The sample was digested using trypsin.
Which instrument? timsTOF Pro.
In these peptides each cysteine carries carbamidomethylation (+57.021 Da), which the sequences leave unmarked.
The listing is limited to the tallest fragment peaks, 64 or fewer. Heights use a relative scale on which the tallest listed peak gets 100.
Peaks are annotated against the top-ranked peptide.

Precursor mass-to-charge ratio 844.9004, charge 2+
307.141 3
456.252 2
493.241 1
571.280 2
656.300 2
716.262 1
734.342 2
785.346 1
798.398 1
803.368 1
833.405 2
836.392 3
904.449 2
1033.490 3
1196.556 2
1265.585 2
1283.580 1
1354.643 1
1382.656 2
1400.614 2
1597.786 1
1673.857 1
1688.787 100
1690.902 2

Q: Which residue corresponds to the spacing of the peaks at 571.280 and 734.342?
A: For a gap of 163.062, the match is tyrosine (Y), with residue mass 163.063.

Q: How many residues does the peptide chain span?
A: 14 amino acid residues.

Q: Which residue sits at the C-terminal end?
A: Residue: lysine (K).

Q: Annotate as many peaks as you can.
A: 307.141 y2 +CK, 493.241 y4 +SV, 656.300 y5 +Y, 785.346 y6 +E, 456.252 b4, 571.280 b5 +D, 734.342 b6 +Y, 833.405 b7 +V, 904.449 b8 +A, 1033.490 b9 +E, 1196.556 b10 +Y, 1283.580 b11 +S, 1382.656 b12 +V, 1265.585 b11-H2O, 836.392 p-NH3++, 1688.787 p

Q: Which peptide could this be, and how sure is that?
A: RALDDYVAEYSVCK
P(correct): 99%

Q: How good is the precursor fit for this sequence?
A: m/z calculated: 844.9011. Resulting error: -0.8 ppm.

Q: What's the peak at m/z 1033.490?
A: m/z 1033.490 represents b9, namely the first 9 residues (RALDDYVAE), charge 1+.

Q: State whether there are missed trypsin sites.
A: The count is 1, after R1.

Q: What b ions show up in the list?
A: b4, b5, b6, b7, b8, b9, b10, b11 and b12.